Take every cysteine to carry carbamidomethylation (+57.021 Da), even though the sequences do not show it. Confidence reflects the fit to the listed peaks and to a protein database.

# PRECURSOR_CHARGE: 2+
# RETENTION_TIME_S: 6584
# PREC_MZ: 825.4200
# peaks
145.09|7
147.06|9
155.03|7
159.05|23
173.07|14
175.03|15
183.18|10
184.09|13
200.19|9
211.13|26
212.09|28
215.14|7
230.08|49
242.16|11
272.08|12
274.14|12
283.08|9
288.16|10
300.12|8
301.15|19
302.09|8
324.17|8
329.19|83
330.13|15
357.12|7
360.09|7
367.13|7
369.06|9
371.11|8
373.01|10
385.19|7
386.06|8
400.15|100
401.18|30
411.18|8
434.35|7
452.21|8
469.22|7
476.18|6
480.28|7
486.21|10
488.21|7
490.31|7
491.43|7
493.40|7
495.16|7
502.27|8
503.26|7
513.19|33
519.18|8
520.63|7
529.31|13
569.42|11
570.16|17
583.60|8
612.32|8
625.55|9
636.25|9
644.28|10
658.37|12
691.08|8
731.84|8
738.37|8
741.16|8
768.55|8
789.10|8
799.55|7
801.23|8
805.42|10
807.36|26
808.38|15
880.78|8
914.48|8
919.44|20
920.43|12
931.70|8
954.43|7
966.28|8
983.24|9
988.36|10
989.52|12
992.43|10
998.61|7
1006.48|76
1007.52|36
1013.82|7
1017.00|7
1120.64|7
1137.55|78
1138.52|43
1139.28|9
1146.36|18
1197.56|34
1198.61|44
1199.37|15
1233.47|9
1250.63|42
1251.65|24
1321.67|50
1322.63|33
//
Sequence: [+27.9949]-GSGVALMSNFEQLLR [high, 85%]
Formula: C71H116N20O23S; Calculated mass: 1648.8243 Da; Matched intensity: 54%; Protein: Trimeric intracellular cation channel type A (TMEM38A, Q9H6F2); Protein positions: 156-170; Protein's organism: Homo sapiens; Stretches of unproven order: G1-S2, Q12-L13
Assigned peaks:
ion	m/z
a2+	145.09
b2-H2O+	155.03
b2+	173.07
y1+	175.03
b3-H2O+	212.09
b3+	230.08
y2+	288.16
a4+	301.15
b4+	329.19
b5+	400.15
b6-H2O+	495.16
b6+	513.19
y4+	529.31
y9++	569.42
b7+	644.28
y5+	658.37
y6+	805.42
y7+	919.44
y7+ iso1	920.43
y8-NH3+	989.52
b10+	992.43
y8+	1006.48
y8+ iso1	1007.52
y9-NH3+	1120.64
y9+	1137.55
y9+ iso1	1138.52
y10+	1250.63
y10+ iso1	1251.65
y11+	1321.67
y11+ iso1	1322.63

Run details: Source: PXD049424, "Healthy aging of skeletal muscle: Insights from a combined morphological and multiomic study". The sample comes from Homo sapiens. Proteolysis: trypsin. Instrument: Orbitrap Fusion Lumos, HCD. Expect fragment mass errors of up to 0.5 m/z.